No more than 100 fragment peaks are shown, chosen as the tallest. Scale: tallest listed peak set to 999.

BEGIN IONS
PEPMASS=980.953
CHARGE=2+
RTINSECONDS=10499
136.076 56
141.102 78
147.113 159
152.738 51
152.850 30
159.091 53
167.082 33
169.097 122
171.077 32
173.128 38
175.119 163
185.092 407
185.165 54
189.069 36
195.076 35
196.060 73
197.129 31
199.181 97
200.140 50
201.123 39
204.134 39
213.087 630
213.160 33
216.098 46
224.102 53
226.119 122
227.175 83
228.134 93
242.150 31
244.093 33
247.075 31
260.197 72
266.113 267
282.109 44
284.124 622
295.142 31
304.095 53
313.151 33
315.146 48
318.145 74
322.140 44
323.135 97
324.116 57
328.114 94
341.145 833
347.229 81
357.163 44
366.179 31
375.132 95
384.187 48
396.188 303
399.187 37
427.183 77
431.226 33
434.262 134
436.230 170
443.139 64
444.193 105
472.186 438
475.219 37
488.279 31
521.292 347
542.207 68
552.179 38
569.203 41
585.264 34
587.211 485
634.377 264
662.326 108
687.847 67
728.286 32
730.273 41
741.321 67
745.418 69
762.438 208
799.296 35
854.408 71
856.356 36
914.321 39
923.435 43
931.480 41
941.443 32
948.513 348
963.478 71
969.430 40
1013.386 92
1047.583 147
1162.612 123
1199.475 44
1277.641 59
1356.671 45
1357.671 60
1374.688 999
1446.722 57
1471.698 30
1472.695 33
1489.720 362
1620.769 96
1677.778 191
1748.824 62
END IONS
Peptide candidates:
1) DPAGMDPDDVWQLSSSLK | 99%
Theoretical neutral mass: 1959.8884 Da
Share of listed intensity explained: 77%
Bond coverage: 17 of 17
Source protein: Signal peptidase complex subunit 2 (A0A674GBN7)
Residues whose order the peaks leave open: none
Assignments: 147.113 y1, 260.197 y2, 347.229 y3, 434.262 y4, 521.292 y5, 634.377 y6, 762.438 y7, 948.513 y8, 1047.583 y9, 1162.612 y10, 1277.641 y11, 1374.688 y12, 687.847 y12 2+, 1489.720 y13, 1620.769 y14, 1677.778 y15, 1748.824 y16, 923.435 y17 2+, 213.087 b2, 284.124 b3, 341.145 b4, 472.186 b5, 587.211 b6, 799.296 b8, 914.321 b9, 1013.386 b10, 1199.475 b11, 931.480 y8-NH3, 1356.671 y12-H2O, 1357.671 y12-NH3, 1471.698 y13-H2O, 1472.695 y13-NH3, 195.076 b2-H2O, 266.113 b3-H2O, 323.135 b4-H2O, 569.203 b6-H2O, 185.092 a2, 313.151 a4, 444.193 a5, 141.102 int(PA-CO), 169.097 int(PA), 173.128 int(LS-CO), 189.069 int(GM), 201.123 int(LS), 226.119 int(PAG), 242.150 int(QL), 247.075 int(MD), 304.095 int(GMD), 315.146 int(WQ), 328.114 int(DPD), 375.132 int(AGMD), 427.183 int(PDDV), 443.139 int(DPDD), 741.321 int(PDDVWQ), 159.091 imm W

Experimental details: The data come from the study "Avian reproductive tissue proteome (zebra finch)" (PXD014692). The sample was taken from Taeniopygia guttata. The sample: run type: fraction series; extract: RIPA buffer protein extract, SDS-PAGE in-gel tryptic digest. The sample was digested using trypsin. Instrument: Q Exactive, HCD.